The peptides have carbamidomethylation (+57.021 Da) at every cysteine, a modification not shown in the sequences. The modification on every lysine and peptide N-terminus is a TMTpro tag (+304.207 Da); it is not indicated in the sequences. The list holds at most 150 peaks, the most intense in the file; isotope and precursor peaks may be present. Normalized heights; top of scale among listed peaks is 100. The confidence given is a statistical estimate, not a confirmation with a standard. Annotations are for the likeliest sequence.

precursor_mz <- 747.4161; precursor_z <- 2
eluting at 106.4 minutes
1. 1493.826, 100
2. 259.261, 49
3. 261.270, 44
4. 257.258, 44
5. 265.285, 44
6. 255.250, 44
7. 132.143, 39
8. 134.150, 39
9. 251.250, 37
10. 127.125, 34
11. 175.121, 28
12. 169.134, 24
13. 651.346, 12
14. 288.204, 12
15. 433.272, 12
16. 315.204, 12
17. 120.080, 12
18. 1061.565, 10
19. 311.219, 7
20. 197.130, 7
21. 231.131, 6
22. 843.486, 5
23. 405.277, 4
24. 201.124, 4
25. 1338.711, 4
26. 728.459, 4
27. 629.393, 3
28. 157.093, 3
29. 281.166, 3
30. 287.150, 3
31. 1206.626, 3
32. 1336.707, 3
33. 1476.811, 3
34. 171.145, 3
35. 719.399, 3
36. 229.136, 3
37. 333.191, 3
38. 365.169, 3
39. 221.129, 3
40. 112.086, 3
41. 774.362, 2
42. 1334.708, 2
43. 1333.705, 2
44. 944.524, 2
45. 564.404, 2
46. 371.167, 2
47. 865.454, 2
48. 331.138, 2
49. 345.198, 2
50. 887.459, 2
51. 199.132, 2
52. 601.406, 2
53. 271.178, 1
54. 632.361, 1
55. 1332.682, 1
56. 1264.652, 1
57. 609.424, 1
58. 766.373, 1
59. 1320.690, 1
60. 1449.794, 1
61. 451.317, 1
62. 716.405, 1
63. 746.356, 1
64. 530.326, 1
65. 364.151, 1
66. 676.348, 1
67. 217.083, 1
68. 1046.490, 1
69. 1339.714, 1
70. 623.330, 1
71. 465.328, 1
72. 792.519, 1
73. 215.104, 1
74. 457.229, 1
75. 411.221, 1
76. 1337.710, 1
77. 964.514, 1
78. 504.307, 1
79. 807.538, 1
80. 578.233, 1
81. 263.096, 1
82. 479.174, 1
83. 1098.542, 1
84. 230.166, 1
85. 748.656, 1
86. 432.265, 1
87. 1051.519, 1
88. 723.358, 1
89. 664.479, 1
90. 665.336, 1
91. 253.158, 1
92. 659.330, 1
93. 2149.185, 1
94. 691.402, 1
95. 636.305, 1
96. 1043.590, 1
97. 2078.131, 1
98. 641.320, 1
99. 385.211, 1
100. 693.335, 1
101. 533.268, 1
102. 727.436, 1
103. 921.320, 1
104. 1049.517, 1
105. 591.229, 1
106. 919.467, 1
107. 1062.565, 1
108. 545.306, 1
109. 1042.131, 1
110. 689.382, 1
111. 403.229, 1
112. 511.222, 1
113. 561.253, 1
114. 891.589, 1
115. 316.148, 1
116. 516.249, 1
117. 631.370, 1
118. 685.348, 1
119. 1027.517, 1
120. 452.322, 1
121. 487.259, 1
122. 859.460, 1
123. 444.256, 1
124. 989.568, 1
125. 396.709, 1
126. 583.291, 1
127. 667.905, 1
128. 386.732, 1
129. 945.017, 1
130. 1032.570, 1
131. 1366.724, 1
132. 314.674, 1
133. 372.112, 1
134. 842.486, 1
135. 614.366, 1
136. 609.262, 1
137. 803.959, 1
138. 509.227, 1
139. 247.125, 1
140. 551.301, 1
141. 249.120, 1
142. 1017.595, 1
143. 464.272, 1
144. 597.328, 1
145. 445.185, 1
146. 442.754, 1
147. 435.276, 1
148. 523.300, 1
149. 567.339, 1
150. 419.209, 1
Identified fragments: 1493.826 precursor, 132.143 reporter ion, 134.150 reporter ion, 127.125 reporter ion, 175.121 y1, 651.346 y5, 288.204 y2, 433.272 b1, 120.080 imm. F, 1061.565 y9, 843.486 b5, 405.277 a1, 728.459 b4, 629.393 b3, 1206.626 b8, 112.086 imm. R-NH3, 944.524 b6, 865.454 y7, 601.406 a3, 271.178 y2-NH3, 766.373 y6, 530.326 b2, 964.514 y8, 533.268 y4-NH3, 1062.565 y9 13C, 403.229 y3
Peptide call: QPVVDTFDIR [high]
Mods: only the fixed ones
Precursor mass error: -2.3 ppm
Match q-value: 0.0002
Protein: Histone-arginine methyltransferase CARM1 (Carm1, A0A8C2MYC8)
Organism: Cricetulus griseus
Neutral mass: 1492.818 Da
Order not fixed by the main ion series: none

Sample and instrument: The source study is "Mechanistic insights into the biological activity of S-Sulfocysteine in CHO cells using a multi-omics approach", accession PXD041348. Sample organism: Cricetulus griseus. Sample details: run type: fraction series; strain: CHO-K1 GS; material: cells; extract: tryptic peptides, high pH reversed-phase fraction; fraction: fraction 2. Proteolysis: trypsin. Instrument = timsTOF Pro.